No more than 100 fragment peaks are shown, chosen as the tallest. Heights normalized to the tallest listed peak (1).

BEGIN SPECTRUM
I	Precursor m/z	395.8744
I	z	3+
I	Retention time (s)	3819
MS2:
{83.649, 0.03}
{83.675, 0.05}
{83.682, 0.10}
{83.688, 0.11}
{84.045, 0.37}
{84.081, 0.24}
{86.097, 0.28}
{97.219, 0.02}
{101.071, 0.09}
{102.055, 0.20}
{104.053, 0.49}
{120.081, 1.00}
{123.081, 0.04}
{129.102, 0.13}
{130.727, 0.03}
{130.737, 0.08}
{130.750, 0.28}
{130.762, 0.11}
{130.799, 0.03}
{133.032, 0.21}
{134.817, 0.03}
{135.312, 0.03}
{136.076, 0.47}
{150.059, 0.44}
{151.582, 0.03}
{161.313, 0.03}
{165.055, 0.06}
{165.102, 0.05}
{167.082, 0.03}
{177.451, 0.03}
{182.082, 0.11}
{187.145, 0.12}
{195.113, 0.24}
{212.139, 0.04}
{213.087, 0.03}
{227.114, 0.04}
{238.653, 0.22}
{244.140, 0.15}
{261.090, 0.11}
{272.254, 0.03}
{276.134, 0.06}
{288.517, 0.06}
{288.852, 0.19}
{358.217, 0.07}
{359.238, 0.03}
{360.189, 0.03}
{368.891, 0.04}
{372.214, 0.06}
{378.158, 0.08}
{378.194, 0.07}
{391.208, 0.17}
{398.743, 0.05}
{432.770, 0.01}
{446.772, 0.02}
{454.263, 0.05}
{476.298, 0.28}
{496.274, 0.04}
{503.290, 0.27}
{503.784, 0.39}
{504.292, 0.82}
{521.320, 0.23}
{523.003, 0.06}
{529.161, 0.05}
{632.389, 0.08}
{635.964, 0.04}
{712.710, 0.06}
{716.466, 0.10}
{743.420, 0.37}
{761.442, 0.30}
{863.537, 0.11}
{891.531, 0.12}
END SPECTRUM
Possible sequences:
* SRFIKFQEM - 99%
PTMs: none; Theoretical neutral mass: 1184.6012 Da; Protein: DNA replication licensing factor MCM7 (MCM7, P33993); Residues: 227-235; Observed mass: 1184.601 Da; Residues the ladder does not order: S1-R2, F6-Q7
Peak identities: 84.045 (imm E-H2O), 84.081 (imm K-NH3), 86.097 (imm L/I), 101.071 (imm Q), 102.055 (imm E), 104.053 (imm M), 120.081 (imm F), 150.059 (y1), 227.114 (b2-NH3), 244.140 (b2), 261.090 (y2-H2O), 391.208 (b3), 454.263 (b7++), 476.298 (a4), 504.292 (b4), 632.389 (b5), 761.442 (b6-H2O)

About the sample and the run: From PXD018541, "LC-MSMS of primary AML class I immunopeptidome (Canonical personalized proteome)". The sample derives from Homo sapiens. Experimental condition: material: leukemic blasts; clinical group: acute myeloid leukemia; extract: MHC class I peptides. Protease treatment was omitted before the peptides were measured. Data were collected on Q Exactive HF.